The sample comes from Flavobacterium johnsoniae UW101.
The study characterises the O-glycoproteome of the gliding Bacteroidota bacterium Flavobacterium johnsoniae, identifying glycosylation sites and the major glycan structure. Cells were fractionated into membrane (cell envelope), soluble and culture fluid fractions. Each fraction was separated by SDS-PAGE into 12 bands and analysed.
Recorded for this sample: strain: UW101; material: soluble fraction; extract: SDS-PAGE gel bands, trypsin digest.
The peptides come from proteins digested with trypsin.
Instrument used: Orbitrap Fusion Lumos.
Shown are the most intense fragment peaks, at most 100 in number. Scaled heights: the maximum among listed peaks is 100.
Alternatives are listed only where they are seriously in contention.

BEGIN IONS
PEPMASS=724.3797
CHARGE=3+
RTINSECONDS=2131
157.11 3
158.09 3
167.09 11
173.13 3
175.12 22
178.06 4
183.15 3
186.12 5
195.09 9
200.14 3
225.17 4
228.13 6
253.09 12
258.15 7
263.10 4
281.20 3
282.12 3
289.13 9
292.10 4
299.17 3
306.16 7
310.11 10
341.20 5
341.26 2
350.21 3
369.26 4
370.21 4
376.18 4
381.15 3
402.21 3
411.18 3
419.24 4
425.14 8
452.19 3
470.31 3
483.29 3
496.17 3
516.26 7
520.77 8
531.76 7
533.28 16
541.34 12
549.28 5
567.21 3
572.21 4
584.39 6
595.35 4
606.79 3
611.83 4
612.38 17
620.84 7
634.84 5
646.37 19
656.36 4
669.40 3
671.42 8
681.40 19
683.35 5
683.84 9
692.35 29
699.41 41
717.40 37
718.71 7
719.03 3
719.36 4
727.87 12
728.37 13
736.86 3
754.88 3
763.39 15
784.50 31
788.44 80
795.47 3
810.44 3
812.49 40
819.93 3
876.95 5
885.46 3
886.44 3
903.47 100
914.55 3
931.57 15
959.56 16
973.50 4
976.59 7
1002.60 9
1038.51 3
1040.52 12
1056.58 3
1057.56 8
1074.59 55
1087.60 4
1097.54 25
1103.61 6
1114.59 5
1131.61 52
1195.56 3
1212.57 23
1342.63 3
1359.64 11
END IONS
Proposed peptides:
1. RIVTAASLFDGHDAAINIMR: confident, 99%
Mods: none | Elemental formula: C94H155N29O28S | Explained intensity: 89% | Cleavages seen: 17 of 19 | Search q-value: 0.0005 | Protein: Fused isobutyryl-CoA mutase (icmF, A5FHG1) | Neutral mass: 2170.117 Da | Cleavage: one end was not made by the enzyme
What each peak is: y1-H2O = 157.11; y1-NH3 = 158.09; int GH-CO = 167.09; y1 = 175.12; int GH = 195.09; int IN-CO = 200.14; int IN = 228.13; int HD = 253.09; int FD = 263.10; y2-NH3 = 289.13; int AIN = 299.17; y2 = 306.16; int DGH = 310.11; b7-H2O++ = 341.20; a3 = 341.26; b7++ = 350.21; b3 = 369.26; int AAIN = 370.21; int LFD = 376.18; int GHDA = 381.15; y3-NH3 = 402.21; y3 = 419.24; int DGHD = 425.14; b4 = 470.31; y4-NH3 = 516.26; y9++ = 520.77; y4 = 533.28; b5 = 541.34; y10++ = 549.28; a6 = 584.39; b6-NH3 = 595.35; y11++ = 606.79; b6 = 612.38; b12++ = 634.84; y5 = 646.37; a7 = 671.42; b7-H2O = 681.40; b13-H2O++ = 683.35; b13-NH3++ = 683.84; b13++ = 692.35; b7 = 699.41; y6 = 717.40; precursor-NH3+++ = 718.71; b14++ = 727.87; b14++ M+1 = 728.37; y13++ = 736.86; b15-NH3++ = 754.88; b15++ = 763.39; a8 = 784.50; y7 = 788.44; b8-NH3 = 795.47; b8 = 812.49; b16++ = 819.93; b17++ = 876.95; y8-H2O = 885.46; y8-NH3 = 886.44; y8 = 903.47; a9 = 931.57; b9 = 959.56; y9 = 1040.52; b10-H2O = 1056.58; b10-NH3 = 1057.56; b10 = 1074.59; y10 = 1097.54; a11 = 1103.61; b11-NH3 = 1114.59; b11 = 1131.61; y11-NH3 = 1195.56; y11 = 1212.57; y12 = 1359.64